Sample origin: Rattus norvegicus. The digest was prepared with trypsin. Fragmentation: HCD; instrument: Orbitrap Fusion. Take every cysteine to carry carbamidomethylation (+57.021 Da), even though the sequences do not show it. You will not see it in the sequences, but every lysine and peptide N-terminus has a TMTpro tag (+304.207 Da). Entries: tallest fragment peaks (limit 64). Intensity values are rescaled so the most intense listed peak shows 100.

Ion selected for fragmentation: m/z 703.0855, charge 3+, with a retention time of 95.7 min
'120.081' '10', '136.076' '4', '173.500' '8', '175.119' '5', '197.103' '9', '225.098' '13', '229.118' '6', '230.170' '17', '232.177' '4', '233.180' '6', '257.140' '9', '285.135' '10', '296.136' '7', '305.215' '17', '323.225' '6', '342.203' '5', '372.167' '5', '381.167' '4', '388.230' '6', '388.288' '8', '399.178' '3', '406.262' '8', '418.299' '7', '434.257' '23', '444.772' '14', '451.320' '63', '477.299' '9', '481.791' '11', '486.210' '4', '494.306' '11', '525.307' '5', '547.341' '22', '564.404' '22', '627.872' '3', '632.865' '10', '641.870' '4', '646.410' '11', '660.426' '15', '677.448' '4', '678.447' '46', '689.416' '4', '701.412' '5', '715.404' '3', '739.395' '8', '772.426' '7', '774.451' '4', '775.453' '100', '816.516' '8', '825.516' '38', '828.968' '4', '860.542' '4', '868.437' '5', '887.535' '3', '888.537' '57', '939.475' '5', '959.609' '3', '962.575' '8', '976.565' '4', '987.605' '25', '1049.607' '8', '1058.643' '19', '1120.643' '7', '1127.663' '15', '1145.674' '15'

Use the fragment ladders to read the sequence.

In neutral form, the 3+ precursor at m/z 703.0855 has a mass of 2106.235 Da.

We read the y series from the C-terminus, starting from water plus a proton (19.018):
y1 451.320: +432.302 = K(+304.21)
y2 564.404: +113.084 = L/I
y3 678.447: +114.043 = N
y4 825.516: +147.069 = F
y5 962.575: +137.059 = H
y6 1049.607: +87.032 = S
y7 1120.643: +71.036 = A
Subtract the last y ion from the whole peptide (MH+): 986.60 = a gap of unknown composition

Stepping through the b ions from the N-terminus, beginning from a proton (1.007):
b1 434.257: +433.250 = E with the terminal +304.21
b2 547.341: +113.084 = L/I
b3 660.426: +113.085 = L/I
b4 775.453: +115.027 = D
b5 888.537: +113.084 = L/I
b6 987.605: +99.068 = V
b7 1058.643: +71.038 = A
b8 1145.674: +87.031 = S

ELLDLVASHFNLK is the matched peptide, and its calculated mass is 2106.233 Da. Note that the steps do not separate L from I.

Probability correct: 99%
Peaks accounted for:
m/z 451.320: y1
m/z 564.404: y2
m/z 678.447: y3
m/z 825.516: y4
m/z 962.575: y5
m/z 481.791: y5 2+
m/z 1049.607: y6
m/z 525.307: y6 2+
m/z 1120.643: y7
m/z 434.257: b1
m/z 547.341: b2
m/z 660.426: b3
m/z 775.453: b4
m/z 888.537: b5
m/z 987.605: b6
m/z 1058.643: b7
m/z 1145.674: b8
m/z 641.870: b9 2+
m/z 715.404: b10 2+
m/z 772.426: b11 2+
m/z 828.968: b12 2+
m/z 1127.663: b8-H2O
m/z 632.865: b9-H2O 2+
m/z 406.262: a1
m/z 860.542: a5
m/z 959.609: a6
m/z 197.103: int. SH-CO
m/z 225.098: int. SH
m/z 229.118: int. LD
m/z 257.140: int. HF-CO
m/z 285.135: int. HF
m/z 296.136: int. ASH
m/z 342.203: int. LLD
m/z 372.167: int. SHF
m/z 399.178: int. HFN
m/z 486.210: int. SHFN
m/z 120.081: imm(F)
m/z 305.215: cleaved tag